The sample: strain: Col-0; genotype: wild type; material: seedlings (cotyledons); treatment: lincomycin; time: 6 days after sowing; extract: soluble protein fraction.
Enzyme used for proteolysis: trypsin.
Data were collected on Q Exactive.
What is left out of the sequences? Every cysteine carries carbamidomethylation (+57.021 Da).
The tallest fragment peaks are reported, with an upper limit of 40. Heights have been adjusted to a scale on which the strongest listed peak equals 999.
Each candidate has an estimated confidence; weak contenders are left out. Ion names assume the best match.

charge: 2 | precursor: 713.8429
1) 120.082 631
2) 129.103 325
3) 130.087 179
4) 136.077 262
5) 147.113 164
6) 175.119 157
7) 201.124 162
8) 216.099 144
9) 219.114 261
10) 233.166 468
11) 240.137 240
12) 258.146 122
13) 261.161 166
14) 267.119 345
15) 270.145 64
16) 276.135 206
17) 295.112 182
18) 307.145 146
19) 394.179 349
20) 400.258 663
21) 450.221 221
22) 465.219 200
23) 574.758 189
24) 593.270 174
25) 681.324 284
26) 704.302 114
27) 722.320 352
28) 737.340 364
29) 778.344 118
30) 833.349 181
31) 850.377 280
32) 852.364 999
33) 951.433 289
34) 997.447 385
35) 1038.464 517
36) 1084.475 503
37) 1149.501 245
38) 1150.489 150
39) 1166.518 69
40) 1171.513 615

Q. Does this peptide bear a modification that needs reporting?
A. Yes, it bears deamidation on N6.

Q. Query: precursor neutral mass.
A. Computed: 1425.671 Da. Method: (m/z − 1.00728) × 2.

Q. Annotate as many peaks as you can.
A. 147.113 is y1; 450.221 is y4; 737.340 is y7; 852.364 is y8; 951.433 is y9; 1038.464 is y10; 1166.518 is y11; 261.161 is b2; 129.103 is y1-H2O; 130.087 is y1-NH3; 258.146 is y2-H2O; 1149.501 is y11-NH3; 574.758 is y11-H2O++; 233.166 is a2; 216.099 is int QS; 276.135 is int FQ; 120.082 is imm F

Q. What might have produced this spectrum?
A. IFQSVN[Deamidated]GTESSEK, probability 0.99

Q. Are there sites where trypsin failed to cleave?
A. No missed cleavages.

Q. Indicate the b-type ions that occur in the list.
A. b2.

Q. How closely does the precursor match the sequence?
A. The computed m/z is 713.8385; the error is therefore +6.2 ppm.